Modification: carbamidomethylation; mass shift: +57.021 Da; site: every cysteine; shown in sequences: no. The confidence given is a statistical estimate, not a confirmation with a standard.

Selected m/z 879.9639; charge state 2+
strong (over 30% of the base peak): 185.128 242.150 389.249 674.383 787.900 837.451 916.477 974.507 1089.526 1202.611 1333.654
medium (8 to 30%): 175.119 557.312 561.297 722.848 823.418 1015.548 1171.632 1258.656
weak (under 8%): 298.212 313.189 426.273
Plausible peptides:
1. LALQMIDHYLGDTLR: 50%
2. IALQMIDHYLGDTLR: 50%
The I/L forms fit the peaks equally well.
Precursor neutral mass: 1757.913 Da
What each peak is for the first candidate: 175.119 y1 | 185.128 b2 | 242.150 int LQ | 298.212 b3 | 313.189 int ALQ | 389.249 y3 | 426.273 b4 | 557.312 b5 | 561.297 y5 | 674.383 y6 | 722.848 y12-17^2 | 787.900 y13^2 | 823.418 y14^2 | 837.451 y7 | 974.507 y8 | 1089.526 y9 | 1202.611 y10 | 1333.654 y11

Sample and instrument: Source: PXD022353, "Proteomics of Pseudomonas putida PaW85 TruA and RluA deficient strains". The sample was prepared from Pseudomonas putida KT2440. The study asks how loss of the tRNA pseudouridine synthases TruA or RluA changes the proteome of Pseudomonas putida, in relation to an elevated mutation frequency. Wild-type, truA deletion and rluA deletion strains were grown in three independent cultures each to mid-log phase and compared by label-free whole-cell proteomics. Conditions of this sample: strain: PaW85 (KT2440 isogenic); material: whole cells; genotype: wild type; medium: M9 glucose + casamino acids; time: mid-log phase. The peptides result from digestion with trypsin. Instrument | LTQ Orbitrap XL.